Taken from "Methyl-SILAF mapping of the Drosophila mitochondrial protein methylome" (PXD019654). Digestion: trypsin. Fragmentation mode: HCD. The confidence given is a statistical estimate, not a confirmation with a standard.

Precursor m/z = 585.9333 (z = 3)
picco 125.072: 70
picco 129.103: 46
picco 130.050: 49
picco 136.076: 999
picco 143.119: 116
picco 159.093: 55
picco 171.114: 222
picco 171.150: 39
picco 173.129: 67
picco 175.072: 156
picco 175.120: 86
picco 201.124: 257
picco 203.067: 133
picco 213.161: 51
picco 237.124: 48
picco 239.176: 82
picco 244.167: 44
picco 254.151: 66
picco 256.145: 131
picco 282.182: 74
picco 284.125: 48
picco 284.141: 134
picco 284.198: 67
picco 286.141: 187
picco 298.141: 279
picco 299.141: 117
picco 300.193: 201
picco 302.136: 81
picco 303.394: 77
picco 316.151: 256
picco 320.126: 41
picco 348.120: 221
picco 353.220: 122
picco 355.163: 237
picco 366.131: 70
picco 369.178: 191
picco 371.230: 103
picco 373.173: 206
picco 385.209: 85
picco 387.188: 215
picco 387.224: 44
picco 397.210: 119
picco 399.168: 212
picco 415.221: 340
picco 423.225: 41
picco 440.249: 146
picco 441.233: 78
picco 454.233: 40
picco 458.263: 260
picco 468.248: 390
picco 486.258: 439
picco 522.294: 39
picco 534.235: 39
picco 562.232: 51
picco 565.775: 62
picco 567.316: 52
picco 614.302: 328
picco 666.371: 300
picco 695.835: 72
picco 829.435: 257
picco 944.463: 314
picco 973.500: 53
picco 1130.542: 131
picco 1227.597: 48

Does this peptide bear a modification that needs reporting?
Negative.

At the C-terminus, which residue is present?
R (arginine).

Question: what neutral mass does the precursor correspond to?
From (m/z − 1.00728) × 3 we get 1754.778 Da.

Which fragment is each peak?
136.076 -> imm Y | 159.093 -> imm W | 175.072 -> a2+ | 175.120 -> y1+ | 203.067 -> b2+ | 348.120 -> b3-H2O+ | 366.131 -> b3+ | 399.168 -> PWD internal | 415.221 -> y6++ | 562.232 -> YPWD internal | 565.775 -> y8++ | 614.302 -> y9++ | 666.371 -> y5+ | 695.835 -> y10++ | 829.435 -> y6+ | 944.463 -> y7+ | 1130.542 -> y8+ | 1227.597 -> y9+

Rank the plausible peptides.
DSYYPWDYPEHKR
How sure: 0.99
Also possible: none found

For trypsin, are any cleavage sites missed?
Number missed: 1, directly after K12.